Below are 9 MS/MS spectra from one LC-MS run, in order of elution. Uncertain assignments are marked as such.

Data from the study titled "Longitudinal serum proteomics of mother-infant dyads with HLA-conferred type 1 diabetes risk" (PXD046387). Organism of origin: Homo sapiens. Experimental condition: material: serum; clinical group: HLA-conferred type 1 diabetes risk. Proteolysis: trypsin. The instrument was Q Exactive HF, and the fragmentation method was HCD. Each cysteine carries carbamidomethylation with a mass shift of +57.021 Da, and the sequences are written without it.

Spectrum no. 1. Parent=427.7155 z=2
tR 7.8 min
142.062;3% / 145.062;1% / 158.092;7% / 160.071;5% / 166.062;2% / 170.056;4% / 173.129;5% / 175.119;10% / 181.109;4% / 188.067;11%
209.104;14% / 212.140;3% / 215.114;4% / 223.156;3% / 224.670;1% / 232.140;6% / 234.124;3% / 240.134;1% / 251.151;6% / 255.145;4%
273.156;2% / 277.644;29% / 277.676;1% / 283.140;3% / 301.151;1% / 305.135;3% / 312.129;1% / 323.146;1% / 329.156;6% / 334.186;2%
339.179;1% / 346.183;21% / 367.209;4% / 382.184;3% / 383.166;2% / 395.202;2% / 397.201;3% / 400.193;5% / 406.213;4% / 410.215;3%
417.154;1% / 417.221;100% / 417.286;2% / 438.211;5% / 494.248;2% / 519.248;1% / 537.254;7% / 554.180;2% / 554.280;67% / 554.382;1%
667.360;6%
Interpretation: (carb)-GSLHANGR - 90%
From protein: Ceruloplasmin (CP, P00450)
Fragment matches: y1 175.119, y2 232.140, y3 346.183, y4 417.221, y5 554.280, y5 2+ 277.644, y6 667.360, y6 2+ 334.186, b2 188.067, b3 301.151, b4 438.211, y1-NH3 158.092, y2-NH3 215.114, y3-NH3 329.156, y4-NH3 400.193, y5-NH3 537.254, b2-H2O 170.056, b3-H2O 283.140, a2 160.071, a3 273.156, a4 410.215, internal HA-CO 181.109, internal HA 209.104, internal LH-CO 223.156, internal LH 251.151, internal HAN 323.146

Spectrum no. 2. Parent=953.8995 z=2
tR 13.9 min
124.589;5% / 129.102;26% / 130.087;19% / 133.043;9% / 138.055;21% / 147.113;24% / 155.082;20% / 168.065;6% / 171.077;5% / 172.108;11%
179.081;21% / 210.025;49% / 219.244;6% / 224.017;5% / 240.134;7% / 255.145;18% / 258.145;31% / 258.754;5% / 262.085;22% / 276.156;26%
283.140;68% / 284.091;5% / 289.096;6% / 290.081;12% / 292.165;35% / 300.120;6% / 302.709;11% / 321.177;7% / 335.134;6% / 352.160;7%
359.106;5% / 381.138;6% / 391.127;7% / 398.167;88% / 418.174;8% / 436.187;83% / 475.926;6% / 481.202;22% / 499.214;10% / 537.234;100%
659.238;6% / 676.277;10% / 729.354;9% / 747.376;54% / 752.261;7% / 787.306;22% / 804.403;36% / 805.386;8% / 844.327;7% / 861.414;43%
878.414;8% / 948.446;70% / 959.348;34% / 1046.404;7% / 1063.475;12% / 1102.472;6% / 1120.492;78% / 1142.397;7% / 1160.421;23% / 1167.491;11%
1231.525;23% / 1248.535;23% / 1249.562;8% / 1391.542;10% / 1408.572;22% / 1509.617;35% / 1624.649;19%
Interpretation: PGQDTCQGDSGGPLTCEK - 99%
From protein: Factor VII-activating protease (HABP2, Q14520)
Fragment matches: y1 147.113, y2 276.156, y3 436.187, y4 537.234, y6 747.376, y7 804.403, y8 861.414, y9 948.446, y10 1063.475, y11 1120.492, y12 1248.535, y13 1408.572, y14 1509.617, y15 1624.649, b2 155.082, b3 283.140, b4 398.167, b5 499.214, b6 659.238, b7 787.306, b8 844.327, b9 959.348, b12 1160.421, y1-H2O 129.102, y1-NH3 130.087, y2-H2O 258.145, y3-H2O 418.174, y6-H2O 729.354, y11-H2O 1102.472, y12-NH3 1231.525, y13-NH3 1391.542, b4-NH3 381.138, b5-H2O 481.202, a3 255.145, internal TC 262.085, internal CQ 289.096, internal CE 290.081, internal TCE 391.127, imm(C(cam)) 133.043

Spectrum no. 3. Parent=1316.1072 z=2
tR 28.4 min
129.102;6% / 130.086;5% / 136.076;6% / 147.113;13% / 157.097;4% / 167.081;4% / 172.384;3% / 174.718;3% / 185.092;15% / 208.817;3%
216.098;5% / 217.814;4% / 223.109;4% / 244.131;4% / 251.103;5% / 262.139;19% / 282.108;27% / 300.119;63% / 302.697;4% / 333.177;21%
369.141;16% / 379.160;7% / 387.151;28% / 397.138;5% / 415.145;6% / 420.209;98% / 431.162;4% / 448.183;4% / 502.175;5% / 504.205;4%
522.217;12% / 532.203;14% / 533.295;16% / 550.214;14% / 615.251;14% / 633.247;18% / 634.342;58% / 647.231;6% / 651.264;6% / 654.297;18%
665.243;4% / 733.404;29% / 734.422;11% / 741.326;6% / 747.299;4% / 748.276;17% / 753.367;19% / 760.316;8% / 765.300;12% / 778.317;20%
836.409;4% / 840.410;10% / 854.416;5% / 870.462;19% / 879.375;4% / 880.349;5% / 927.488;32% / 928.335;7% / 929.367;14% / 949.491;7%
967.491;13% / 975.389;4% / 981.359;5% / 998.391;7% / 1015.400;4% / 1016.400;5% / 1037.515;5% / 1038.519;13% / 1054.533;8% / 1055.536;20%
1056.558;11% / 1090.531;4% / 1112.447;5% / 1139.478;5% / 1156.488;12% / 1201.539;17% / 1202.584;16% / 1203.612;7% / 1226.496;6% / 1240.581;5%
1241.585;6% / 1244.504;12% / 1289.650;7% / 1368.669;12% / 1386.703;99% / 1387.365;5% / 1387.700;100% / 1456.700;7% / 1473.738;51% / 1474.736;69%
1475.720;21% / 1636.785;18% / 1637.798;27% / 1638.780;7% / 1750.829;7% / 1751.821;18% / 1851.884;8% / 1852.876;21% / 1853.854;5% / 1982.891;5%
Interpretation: IDPSDSYTNYSPSFQGHVTISADK picked at isotope +2 - 55% or IDPSDSYTN(deam)YSPSFQGHVTISADK picked at isotope +1 - 40%
A deamidated peptide is hard to tell from a heavier isotope of the unmodified one.
From protein: Immunoglobulin heavy variable 5-10-1 (IGHV5-10-1, A0A0J9YXX1)
Fragment matches (best match): y1 147.113, y2 262.139, y3 333.177, y4 420.209, y5 533.295, y6 634.342, y7 733.404, y8 870.462, y9 927.488, y10 1055.536, y12 1289.650, y13 1386.703, y14 1473.738, y15 1636.785, y16 1750.829, y17 1851.884, b6 615.251, b7 778.317, b8 879.375, b10 1156.488, y1-H2O 129.102, y1-NH3 130.086, y2-H2O 244.131, y10-NH3 1038.519, y13-H2O 1368.669, y14-NH3 1456.700, b7-H2O 760.316, b9-H2O 975.389, b11-NH3 1226.496, internal PS-CO 157.097, internal PS-H2O 167.081, internal PS 185.092, internal TN 216.098, internal SY-CO 223.109, internal SY 251.103, internal DPS-H2O 282.108, internal DPS 300.119, internal YTN 379.160, internal PSDS 387.151, internal DPSD 415.145, internal PSDSY 550.214, internal PSDSYT 651.264, internal PSFQGH 654.297, imm(Y) 136.076, y13 isotope 1387.700, y14 isotope 1474.736, y15 isotope 1637.798, y16 isotope 1751.821, y17 isotope 1852.876

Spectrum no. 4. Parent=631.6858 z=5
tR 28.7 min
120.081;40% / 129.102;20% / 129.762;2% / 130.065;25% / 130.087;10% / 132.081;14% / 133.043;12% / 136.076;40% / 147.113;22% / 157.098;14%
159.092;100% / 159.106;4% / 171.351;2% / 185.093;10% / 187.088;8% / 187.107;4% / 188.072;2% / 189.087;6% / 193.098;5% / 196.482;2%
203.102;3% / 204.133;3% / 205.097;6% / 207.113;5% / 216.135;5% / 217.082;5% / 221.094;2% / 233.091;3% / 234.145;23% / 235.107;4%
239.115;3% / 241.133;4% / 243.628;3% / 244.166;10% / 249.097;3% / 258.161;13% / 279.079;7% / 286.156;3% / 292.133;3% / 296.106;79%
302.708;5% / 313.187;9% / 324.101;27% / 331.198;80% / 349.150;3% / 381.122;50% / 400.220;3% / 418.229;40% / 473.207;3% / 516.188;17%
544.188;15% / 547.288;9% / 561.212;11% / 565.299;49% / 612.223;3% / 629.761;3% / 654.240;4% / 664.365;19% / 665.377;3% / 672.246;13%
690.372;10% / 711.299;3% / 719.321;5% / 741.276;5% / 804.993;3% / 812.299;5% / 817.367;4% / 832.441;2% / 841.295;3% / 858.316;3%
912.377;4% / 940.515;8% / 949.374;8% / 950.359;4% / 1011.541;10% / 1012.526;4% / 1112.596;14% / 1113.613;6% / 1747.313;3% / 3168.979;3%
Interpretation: CYGYQWVSEEHEEAHHTAYLVFSPSK - 99%
From protein: Alpha-2-macroglobulin (A2M, P01023)
Fragment matches: y1 147.113, y2 234.145, y3 331.198, y4 418.229, y5 565.299, y6 664.365, y8 940.515, y9 1011.541, y10 1112.596, b2 324.101, b3 381.122, b4 544.188, b5 672.246, b6 858.316, y1-H2O 129.102, y1-NH3 130.087, y2-H2O 216.135, y3-H2O 313.187, y3-H2O 2+ 157.098, y4-H2O 400.220, y5-H2O 547.288, b5-H2O 654.240, b6-NH3 841.295, a1 133.043, a2 296.106, a4 516.188, internal SP 185.093, internal VS 187.107, internal SE-CO 189.087, internal YG-CO 193.098, internal AY-CO 207.113, internal SE 217.082, internal YG 221.094, internal AY 235.107, internal HT 239.115, internal WV-CO 258.161, internal WV 286.156, internal GYQ 349.150, imm(F) 120.081, imm(Y) 136.076, imm(W) 159.092

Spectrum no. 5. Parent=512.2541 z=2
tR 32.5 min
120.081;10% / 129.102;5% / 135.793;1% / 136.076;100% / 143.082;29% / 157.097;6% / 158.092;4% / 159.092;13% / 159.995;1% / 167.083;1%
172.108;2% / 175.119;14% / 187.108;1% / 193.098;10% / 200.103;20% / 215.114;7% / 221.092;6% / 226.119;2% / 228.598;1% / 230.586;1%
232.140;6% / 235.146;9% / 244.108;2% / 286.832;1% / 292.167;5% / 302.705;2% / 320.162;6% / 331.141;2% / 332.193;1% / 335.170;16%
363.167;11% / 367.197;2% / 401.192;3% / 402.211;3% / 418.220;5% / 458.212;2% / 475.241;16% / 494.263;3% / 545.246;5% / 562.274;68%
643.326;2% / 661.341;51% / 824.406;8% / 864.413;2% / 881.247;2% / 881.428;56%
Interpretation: (carb)-VGYVSGWGR - 85%
From protein: Haptoglobin (HP, P00738)
Fragment matches: y1 175.119, y2 232.140, y3 418.220, y4 475.241, y5 562.274, y6 661.341, y7 824.406, y8 881.428, b1 143.082, b2 200.103, b3 363.167, y1-NH3 158.092, y2-NH3 215.114, y3-NH3 401.192, y4-NH3 458.212, y5-NH3 545.246, y6-H2O 643.326, a2 172.108, a3 335.170, internal VS 187.108, internal GY-CO 193.098, internal GY 221.092, internal GW 244.108, internal GYV 320.162, internal SGW 331.141, imm(Y) 136.076, imm(W) 159.092

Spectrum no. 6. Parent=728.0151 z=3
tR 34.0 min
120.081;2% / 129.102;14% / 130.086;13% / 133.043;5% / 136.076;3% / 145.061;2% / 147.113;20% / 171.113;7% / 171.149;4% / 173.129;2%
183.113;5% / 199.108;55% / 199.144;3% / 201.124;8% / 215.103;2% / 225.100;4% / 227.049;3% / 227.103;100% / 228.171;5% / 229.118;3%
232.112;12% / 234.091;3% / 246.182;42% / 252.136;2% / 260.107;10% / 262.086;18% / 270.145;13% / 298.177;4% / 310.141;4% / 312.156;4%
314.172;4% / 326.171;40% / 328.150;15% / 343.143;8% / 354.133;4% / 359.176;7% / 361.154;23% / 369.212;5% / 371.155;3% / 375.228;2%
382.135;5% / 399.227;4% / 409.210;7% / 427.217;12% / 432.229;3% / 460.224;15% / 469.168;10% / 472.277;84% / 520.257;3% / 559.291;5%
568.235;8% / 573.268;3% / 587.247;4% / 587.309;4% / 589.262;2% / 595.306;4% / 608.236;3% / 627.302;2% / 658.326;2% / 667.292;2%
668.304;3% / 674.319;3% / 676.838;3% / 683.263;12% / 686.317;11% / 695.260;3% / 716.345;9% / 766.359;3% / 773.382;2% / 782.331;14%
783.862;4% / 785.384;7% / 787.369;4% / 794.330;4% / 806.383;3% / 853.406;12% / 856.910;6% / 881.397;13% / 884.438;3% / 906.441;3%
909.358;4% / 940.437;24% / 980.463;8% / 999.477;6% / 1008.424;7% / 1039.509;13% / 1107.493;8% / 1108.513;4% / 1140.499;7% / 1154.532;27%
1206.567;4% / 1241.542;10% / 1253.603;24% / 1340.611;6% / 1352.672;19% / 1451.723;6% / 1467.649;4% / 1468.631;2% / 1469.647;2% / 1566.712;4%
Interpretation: unknown

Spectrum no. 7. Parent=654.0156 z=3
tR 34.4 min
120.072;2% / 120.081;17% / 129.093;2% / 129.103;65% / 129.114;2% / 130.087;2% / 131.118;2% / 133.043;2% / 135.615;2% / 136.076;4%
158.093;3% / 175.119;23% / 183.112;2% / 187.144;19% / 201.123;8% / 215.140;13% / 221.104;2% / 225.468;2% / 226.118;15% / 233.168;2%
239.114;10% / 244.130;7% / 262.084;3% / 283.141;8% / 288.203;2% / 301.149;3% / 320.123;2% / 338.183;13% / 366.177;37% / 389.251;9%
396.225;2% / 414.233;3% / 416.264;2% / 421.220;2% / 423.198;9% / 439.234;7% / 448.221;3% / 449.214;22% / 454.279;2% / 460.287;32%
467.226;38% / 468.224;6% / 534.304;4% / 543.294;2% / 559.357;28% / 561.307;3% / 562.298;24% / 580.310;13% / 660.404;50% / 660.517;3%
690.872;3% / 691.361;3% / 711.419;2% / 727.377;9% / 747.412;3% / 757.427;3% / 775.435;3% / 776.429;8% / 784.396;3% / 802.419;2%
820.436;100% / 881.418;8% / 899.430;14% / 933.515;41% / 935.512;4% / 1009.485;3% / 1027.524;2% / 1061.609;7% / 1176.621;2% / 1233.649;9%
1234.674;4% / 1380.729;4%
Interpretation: (fo)-SLHTLFGDKLCTVATLR - 45% or SLHT(fo)LFGDKLCTVATLR - 40%
Positional isomers that this scan does not fully resolve.
From protein: Albumin (ALB, P02768)
Fragment matches (best match): y1 175.119, y2 288.203, y3 389.251, y4 460.287, y5 559.357, y6 660.404, y7 820.436, y8 933.515, y9 1061.609, y11 1233.649, y12 1380.729, y12 2+ 690.872, y13 2+ 747.412, b3 366.177, b4 467.226, b5 580.310, b6 727.377, b7 784.396, b8 899.430, b9 1027.524, y1-NH3 158.093, y7-H2O 802.419, b4-H2O 449.214, b5-H2O 562.298, b8-H2O 881.418, a2 201.123, a3 338.183, a4 439.234, internal TL-CO 187.144, internal TL 215.140, internal HT-H2O 221.104, internal HT 239.114, internal DK 244.130, internal CT 262.084, internal GDK 301.149, internal FGD 320.123, internal GDKL 414.233, internal FGDK 448.221, imm(F) 120.081, imm(R) 129.114, imm(C(cam)) 133.043

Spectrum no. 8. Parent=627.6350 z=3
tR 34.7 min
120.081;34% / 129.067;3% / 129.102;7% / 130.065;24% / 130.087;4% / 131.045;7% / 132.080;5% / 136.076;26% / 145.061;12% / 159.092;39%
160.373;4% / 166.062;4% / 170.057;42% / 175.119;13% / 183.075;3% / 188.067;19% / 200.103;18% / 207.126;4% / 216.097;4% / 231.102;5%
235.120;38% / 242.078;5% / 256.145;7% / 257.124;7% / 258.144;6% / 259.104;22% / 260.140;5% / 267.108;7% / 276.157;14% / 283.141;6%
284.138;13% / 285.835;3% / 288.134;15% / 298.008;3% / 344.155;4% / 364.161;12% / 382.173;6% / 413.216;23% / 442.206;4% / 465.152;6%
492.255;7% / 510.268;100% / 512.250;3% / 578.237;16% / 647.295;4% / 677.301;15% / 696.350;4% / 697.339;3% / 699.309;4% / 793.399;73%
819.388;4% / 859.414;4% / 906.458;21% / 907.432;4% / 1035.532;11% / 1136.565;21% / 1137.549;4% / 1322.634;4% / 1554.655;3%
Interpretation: (carb)-SGAQATWTELPWPHEK - 90%
From protein: Hemopexin (HPX, P02790)
Fragment matches: y2 276.157, y3 413.216, y4 510.268, y5 696.350, y6 793.399, y8 1035.532, y9 1136.565, y10 1322.634, b1 131.045, b2 188.067, b3 259.104, y1-H2O 129.102, y1-NH3 130.087, y2-H2O 258.144, y4-H2O 492.255, b2-H2O 170.057, internal GA 129.067, internal AQ 200.103, internal PH-CO 207.126, internal PH 235.120, internal PW-CO 256.145, internal GAQ 257.124, internal TW-CO 260.140, internal HE 267.108, internal PW 284.138, internal TW 288.134, internal PHE 364.161, internal PWPHE 647.295, imm(W) 159.092

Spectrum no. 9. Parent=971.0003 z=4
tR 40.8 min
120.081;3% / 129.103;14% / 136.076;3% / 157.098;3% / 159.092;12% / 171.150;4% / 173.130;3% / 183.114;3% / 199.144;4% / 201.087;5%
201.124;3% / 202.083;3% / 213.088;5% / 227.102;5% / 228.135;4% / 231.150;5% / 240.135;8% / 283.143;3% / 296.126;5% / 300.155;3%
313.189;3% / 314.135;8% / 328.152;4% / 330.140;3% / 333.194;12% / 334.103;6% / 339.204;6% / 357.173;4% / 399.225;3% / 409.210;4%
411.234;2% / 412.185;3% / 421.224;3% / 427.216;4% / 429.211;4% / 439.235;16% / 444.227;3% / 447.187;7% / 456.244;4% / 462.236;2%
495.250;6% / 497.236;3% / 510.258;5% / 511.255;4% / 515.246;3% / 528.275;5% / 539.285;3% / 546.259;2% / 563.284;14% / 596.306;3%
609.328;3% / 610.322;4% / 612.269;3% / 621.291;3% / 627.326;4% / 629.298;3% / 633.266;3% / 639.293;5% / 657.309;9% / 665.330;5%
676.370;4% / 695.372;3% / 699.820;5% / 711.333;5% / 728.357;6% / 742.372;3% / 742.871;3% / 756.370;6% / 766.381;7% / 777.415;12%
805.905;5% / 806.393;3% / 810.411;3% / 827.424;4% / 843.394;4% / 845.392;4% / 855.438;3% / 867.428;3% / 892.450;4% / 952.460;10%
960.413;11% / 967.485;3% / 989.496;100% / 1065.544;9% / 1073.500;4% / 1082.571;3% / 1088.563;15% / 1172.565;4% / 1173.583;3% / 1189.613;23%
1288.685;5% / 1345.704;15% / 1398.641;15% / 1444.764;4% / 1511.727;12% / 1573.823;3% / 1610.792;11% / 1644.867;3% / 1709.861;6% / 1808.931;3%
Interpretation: KYFPETWIW(diox)DLVVVNSAGVAEVGVTVPDTITEWK - 90%
From protein: Alpha-2-macroglobulin (A2M, P01023)
Fragment matches: y2 333.194, y3 462.236, y4 563.284, y5 676.370, y6 777.415, y7 892.450, y8 989.496, y8 2+ 495.250, y9 1088.563, y10 1189.613, y11 1288.685, y12 1345.704, y13 1444.764, y14 1573.823, y15 1644.867, b3 439.235, b5 665.330, b6 766.381, b7 952.460, b8 1065.544, b10 1398.641, b10 2+ 699.820, b11 1511.727, b11 2+ 756.370, b12 1610.792, b12 2+ 805.905, b13 1709.861, b13 2+ 855.438, b14 1808.931, y1-H2O 129.103, y3-H2O 444.227, y4-NH3 546.259, b3-H2O 421.224, internal GV 157.098, internal VV-CO 171.150, internal VT-CO 173.130, internal VT-H2O 183.114, internal VV 199.144, internal AE 201.087, internal VT 201.124, internal NS 202.083, internal PD 213.088, internal PE 227.102, internal AGV 228.135, internal PDT-H2O 296.126, internal VAE 300.155, internal VVN 313.189, internal PDT 314.135, internal PET 328.152, internal NSAG 330.140, internal W(diox)D 334.103, internal VAEV 399.225, internal IW(diox)D 447.187, internal WIW(diox)D 633.266, internal PDTITE 657.309, imm(F) 120.081, imm(Y) 136.076, imm(W) 159.092